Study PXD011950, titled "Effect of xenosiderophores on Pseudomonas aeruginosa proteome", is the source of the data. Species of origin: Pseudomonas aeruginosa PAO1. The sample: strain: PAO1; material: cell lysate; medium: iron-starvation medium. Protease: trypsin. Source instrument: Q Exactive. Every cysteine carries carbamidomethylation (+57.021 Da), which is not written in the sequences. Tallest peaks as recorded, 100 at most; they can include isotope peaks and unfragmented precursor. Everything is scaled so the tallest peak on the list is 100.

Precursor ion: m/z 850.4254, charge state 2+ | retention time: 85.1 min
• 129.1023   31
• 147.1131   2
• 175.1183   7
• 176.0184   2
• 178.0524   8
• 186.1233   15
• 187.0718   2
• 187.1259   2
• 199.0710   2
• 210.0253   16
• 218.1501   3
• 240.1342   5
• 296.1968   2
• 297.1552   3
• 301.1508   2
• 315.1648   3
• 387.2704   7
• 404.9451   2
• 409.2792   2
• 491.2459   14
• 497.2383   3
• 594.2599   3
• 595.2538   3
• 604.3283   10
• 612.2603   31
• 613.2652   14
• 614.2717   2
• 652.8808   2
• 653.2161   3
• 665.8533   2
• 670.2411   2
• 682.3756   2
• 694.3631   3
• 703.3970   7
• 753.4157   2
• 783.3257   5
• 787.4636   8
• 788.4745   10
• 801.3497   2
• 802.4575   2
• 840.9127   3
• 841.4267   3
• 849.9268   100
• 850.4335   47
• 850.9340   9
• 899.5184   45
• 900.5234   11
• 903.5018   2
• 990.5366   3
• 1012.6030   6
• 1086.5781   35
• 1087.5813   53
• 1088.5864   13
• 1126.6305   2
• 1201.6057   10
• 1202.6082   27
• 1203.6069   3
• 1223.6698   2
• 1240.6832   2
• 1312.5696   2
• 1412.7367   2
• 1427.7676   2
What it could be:
* ESAGDNNLPVVISADAK | 99%
PTMs: none; Formula: C71H118N20O28; Precursor error: -3.6 ppm; Backbone bonds with an ion: 10 of 16; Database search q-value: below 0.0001; Protein: Biopolymer transporter ExbD (PA2982, Q9HZM2); Protein positions: 97-113; Species: Pseudomonas aeruginosa; Precursor neutral mass: 1698.836 Da; Residues the ladder does not order: E1-A3, G4-D5, S13-D15
Interpreted peaks:
850.4335  precursor++
899.5184  y9
129.1023  y1-H2O
491.2459  y5
900.5234  y9 iso1
604.3283  y6
850.9340  precursor++ iso1
703.3970  y7
1012.6030  y10
783.3257  b8-H2O
218.1501  y2
315.1648  y3-H2O
841.4267  precursor-H2O++
1240.6832  y12
1223.6698  y12-NH3
670.2411  b7-H2O
409.2792  int. LPVV
199.0710  b2-H2O
802.4575  y8
296.1968  int. PVV
1412.7367  y14
147.1131  y1